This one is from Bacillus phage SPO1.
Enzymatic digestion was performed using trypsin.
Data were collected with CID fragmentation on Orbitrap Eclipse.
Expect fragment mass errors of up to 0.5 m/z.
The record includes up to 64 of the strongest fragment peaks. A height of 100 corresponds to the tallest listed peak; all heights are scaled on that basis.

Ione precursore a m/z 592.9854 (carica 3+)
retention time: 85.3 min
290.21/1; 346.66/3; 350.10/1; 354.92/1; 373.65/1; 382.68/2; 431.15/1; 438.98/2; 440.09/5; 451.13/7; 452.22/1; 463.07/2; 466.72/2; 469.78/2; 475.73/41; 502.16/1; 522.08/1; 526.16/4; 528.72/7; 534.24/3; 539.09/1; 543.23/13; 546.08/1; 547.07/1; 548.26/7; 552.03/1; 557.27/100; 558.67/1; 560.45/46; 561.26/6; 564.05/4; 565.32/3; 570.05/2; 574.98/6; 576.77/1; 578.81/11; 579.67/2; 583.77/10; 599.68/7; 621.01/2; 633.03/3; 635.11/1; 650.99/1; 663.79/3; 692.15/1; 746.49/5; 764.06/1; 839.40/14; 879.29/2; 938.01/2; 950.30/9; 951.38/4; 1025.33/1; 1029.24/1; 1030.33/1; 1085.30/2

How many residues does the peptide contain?
A total of 9 residues.

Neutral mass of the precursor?
Neutral mass: 1775.934 Da; formula: (m/z − 1.00728) × 3.

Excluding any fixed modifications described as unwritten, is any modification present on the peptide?
Yes, namely a TMTpro tag on the N-terminus, oxidation on M1 and a TMTpro tag on K9.

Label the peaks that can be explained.
y1 +K[+304.2071] 451.13 | y3++ +LQ 346.66 | y4 +F 839.40 | b6++ 543.23 | b7++ +L 599.68 | b6-H2O++ 534.24

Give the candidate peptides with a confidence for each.
#1 [+304.2071]-M[+15.9949]ENDQFLQK[+304.2071]	0.98

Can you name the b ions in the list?
b6 and b7.

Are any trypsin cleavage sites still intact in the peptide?
Zero missed sites.

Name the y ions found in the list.
y1, y3 and y4.

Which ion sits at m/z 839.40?
That's y4 at m/z 839.40, in other words the last 4 residues (FLQK), charge 1+.